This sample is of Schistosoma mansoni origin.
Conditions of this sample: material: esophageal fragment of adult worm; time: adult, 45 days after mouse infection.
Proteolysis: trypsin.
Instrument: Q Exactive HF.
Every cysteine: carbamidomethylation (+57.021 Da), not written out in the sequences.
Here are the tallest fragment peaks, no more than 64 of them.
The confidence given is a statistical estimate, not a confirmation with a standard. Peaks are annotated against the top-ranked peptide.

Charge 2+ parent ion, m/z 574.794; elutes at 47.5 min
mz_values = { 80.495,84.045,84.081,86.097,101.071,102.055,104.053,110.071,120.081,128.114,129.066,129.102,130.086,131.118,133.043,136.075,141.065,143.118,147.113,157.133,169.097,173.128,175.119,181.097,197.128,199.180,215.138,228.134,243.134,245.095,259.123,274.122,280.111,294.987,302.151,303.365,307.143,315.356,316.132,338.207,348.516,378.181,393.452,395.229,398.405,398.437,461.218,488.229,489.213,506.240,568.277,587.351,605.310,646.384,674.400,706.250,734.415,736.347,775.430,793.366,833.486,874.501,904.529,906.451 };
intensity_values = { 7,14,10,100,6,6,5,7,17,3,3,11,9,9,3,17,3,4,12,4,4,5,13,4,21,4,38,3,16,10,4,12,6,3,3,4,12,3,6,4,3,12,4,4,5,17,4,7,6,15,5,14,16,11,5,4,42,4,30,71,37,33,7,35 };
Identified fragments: 86.097: imm(L/I) | 793.366: y7 | 215.138: a2 | 906.451: y8 | 243.134: b2 | 605.310: y5 | 506.240: y4 | 84.045: imm(E-H2O) | 307.143: y2 | 378.181: y3 | 147.113: y1 | 129.102: y1-H2O | 84.081: imm(K-NH3) | 130.086: y1-NH3 | 488.229: y4-H2O | 101.071: imm(Q) | 489.213: y4-NH3 | 102.055: a1 | 104.053: imm(M) | 736.347: y6 | 338.207: b3-H2O | 395.229: b4-H2O | 228.134: internal-VQ | 133.043: imm(C(cam)) | 302.151: internal-LGM
Hits:
* ELLGMVQACK, secure
Calculated monoisotopic mass: 1147.5730 Da | Matched intensity: 52% | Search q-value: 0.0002
Likely co-fragmented peptide: M[Oxidation]PAVFTTPLR (2+, m/z 574.81): 175.119: y1 | 245.095: b2 | 316.132: b3 | 587.351: y5 | 734.415: y6 | 833.486: y7 | 904.529: y8